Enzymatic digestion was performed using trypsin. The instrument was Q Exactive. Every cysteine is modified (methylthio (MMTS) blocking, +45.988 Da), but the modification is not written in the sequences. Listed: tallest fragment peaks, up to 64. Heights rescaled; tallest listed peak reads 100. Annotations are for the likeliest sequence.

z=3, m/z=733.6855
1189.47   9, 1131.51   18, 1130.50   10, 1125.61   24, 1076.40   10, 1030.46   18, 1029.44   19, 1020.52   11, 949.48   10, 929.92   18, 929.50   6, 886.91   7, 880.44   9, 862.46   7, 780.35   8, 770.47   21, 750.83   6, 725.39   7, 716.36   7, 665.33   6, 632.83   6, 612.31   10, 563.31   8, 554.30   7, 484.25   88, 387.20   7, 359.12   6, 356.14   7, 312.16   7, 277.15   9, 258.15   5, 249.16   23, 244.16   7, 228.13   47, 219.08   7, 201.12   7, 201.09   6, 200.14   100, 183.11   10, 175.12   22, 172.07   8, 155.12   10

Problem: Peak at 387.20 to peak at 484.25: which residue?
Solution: The gap comes to 97.05. The residue that fits is proline (P), residue mass 97.05.

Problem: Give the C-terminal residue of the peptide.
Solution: R (arginine).

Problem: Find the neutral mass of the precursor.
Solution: Result 2198.035 Da; calc: (m/z − 1.00728) × 3.

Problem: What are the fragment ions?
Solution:
175.12 → y1 +R
387.20 → y3 +PD
484.25 → y4 +P
612.31 → y5 +Q
725.39 → y6 +L
862.46 → y7 +H
949.48 → y8 +S
1020.52 → y9 +A
929.92 → y17²⁺
228.13 → b2 +NI
716.36 → b7
200.14 → a2
183.11 → internal IS-H2O
201.12 → internal IS

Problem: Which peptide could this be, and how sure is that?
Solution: NIISSSNDNSFASHLQPPDR (0.99)

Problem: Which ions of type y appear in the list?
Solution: y1, y3, y4, y5, y6, y7, y8, y9 and y17.

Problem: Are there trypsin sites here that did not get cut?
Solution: Missed sites: 0.

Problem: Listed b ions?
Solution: b2 and b7.

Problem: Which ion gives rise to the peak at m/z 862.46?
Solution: The ion at m/z 862.46 is y7, corresponding to the last 7 residues (HLQPPDR), charge 1+.